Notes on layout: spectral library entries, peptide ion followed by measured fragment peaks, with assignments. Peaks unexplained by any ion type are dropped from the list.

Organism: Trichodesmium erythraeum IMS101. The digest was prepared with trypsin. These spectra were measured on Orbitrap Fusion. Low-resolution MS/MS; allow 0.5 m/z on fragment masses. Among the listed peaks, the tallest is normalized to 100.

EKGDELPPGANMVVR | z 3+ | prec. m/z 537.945
BEGIN PEAKS
175.1 <11%> <y(1)>
187.2 <13%> <y(3) 2+>
240.1 <7%> <b(2)-H2O>
241.1 <10%> <b(2)-NH3>
258.1 <14%> <b(2)>
274.1 <6%> <y(2)>
373.2 <7%> <y(3)>
412.2 <10%> <b(4)-H2O>
422.2 <28%> <y(8) 2+>
470.8 <31%> <y(9) 2+>
504.3 <9%> <y(4)>
541.2 <11%> <b(5)-H2O>
559.2 <11%> <b(5)>
601.3 <8%> <y(5)-NH3>
611.2 <14%> <b(12)-H2O 2+>
618.3 <20%> <y(5)>
619.3 <7%> <y(5) isotope>
654.3 <15%> <b(6)-H2O>
672.3 <15%> <b(6)>
673.3 <7%> <b(6) isotope>
689.3 <7%> <y(6)>
746.4 <32%> <y(7)>
747.4 <16%> <y(7) isotope>
826.4 <9%> <y(8)-NH3>
843.4 <100%> <y(8)>
844.4 <46%> <y(8) isotope>
940.5 <9%> <y(9)>
END PEAKS
Assignment confidence: 99%

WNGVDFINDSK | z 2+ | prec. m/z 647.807
BEGIN PEAKS
129.2 <25%> <y(1)-H2O>
147.1 <32%> <y(1)>
234.2 <55%> <y(2)>
284.1 <87%> <b(2)-NH3>
301.1 <20%> <b(2)>
341.2 <97%> <b(3)-NH3>
349.2 <38%> <y(3)>
358.1 <22%> <b(3)>
445.2 <20%> <y(4)-H2O>
446.2 <30%> <y(4)-NH3>
463.2 <80%> <y(4)>
555.3 <23%> <b(5)-NH3 or y(10) 2+>
576.3 <74%> <y(5)>
577.2 <23%> <y(5) isotope>
723.4 <75%> <y(6)>
724.4 <36%> <y(6) isotope>
838.4 <100%> <y(7)>
839.4 <42%> <y(7) isotope>
994.4 <53%> <y(9)>
1108.4 <32%> <y(10)>
1109.5 <22%> <y(10) isotope>
END PEAKS
Assignment confidence: 99%